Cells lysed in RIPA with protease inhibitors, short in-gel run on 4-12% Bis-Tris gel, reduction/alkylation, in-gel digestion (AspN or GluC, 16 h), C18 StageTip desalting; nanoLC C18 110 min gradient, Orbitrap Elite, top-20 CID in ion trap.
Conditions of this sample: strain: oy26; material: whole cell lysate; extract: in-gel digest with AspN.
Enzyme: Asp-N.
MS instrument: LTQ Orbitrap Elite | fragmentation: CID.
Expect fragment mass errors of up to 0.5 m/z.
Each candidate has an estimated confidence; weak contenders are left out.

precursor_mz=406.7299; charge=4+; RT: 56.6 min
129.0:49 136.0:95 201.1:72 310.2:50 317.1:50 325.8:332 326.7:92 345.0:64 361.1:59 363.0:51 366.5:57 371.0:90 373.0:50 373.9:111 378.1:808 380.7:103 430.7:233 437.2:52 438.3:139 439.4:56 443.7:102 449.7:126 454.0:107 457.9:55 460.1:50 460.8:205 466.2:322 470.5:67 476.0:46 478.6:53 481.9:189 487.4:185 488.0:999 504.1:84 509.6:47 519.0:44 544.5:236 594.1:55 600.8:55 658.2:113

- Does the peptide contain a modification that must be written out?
  No, there is none to report.

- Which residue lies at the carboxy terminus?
  Tyrosine, i.e. Y.

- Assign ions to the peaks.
  136.0 = immonium Y, 201.1 = a2, 310.2 = y2, 325.8 = b8^3+ or y5^2+, 430.7 = b7^2+, 438.3 = y3, 439.4 = y3 isotope, 466.2 = y11^3+, 481.9 = b12^3+, 488.0 = b8^2+, 544.5 = b9^2+, 594.1 = b10^2+, 658.2 = b11^2+

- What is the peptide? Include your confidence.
  DLRFGNRDLVKKY [secure, 99%]

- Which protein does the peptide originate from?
  Probable 26S proteasome subunit rpt4 (rpt4, O74445), residues 27 to 39.

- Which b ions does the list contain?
  b7, b8, b9, b10, b11 and b12.

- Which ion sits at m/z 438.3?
  Peak m/z 438.3 -> y3: the last 3 residues (KKY), charge 1+.

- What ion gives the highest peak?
  The ion at m/z 488.0 is b8^2+, corresponding to the first 8 residues (DLRFGNRD), charge 2+.